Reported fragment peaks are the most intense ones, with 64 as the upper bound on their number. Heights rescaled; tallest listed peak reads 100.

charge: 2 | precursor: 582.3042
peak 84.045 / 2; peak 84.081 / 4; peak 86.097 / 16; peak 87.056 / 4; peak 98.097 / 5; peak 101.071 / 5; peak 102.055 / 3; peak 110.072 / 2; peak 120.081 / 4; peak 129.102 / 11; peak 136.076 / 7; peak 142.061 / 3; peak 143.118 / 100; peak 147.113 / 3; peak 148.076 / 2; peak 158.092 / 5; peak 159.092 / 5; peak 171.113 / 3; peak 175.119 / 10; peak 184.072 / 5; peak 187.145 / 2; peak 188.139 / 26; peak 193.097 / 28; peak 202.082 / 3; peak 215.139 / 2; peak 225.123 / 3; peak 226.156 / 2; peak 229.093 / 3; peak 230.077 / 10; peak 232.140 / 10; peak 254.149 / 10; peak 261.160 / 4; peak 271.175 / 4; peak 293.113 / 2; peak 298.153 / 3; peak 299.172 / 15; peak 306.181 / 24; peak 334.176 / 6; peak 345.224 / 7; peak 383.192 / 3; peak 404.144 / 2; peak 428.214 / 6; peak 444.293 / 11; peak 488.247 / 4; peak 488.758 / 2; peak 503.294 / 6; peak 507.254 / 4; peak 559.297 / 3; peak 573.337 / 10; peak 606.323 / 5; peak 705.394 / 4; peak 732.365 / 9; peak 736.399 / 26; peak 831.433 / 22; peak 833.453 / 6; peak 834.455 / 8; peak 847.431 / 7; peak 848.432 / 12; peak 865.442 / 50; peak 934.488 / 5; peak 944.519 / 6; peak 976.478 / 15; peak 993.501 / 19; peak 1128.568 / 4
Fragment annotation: [(175.119, "y1 +R"), (232.140, "y2 +G"), (345.224, "y3 +I"), (444.293, "y4 +V"), (573.337, "y5 +E"), (736.399, "y6 +Y"), (865.442, "y7 +E"), (993.501, "y8 +Q"), (171.113, "b1 +[Carbamidomethyl]-L"), (299.172, "b2 +Q"), (428.214, "b3 +E"), (158.092, "y1-NH3"), (847.431, "y7-H2O"), (976.478, "y8-NH3"), (488.247, "y8-H2O^2"), (143.118, "a1"), (271.175, "a2"), (293.113, "internal-EY"), (84.045, "imm. E-H2O"), (86.097, "imm. L/I"), (101.071, "imm. Q"), (102.055, "imm. E"), (136.076, "imm. Y")]
Likeliest peptide: [Carbamidomethyl]-LQEYEVIGR (fairly high, 85%)
Modified residues: carbamidomethylation on the N-terminus | Theoretical neutral mass: 1162.5982 Da | Precursor mass error: -3.8 ppm | Share of listed intensity explained: 55% | Cleavages seen: 8 of 8 | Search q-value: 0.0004 | Measured neutral mass: 1162.594 Da | Order taken from the database: none

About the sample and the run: Biological source: Verticillium dahliae JR2. Experimental condition: strain: JR2; material: mycelium; medium: simulated xylem medium; time: 2 days; extract: GFP pull-down eluate. The protease here was trypsin. Which instrument? Q Exactive HF. Note that fragments of known charge are reported as if singly charged.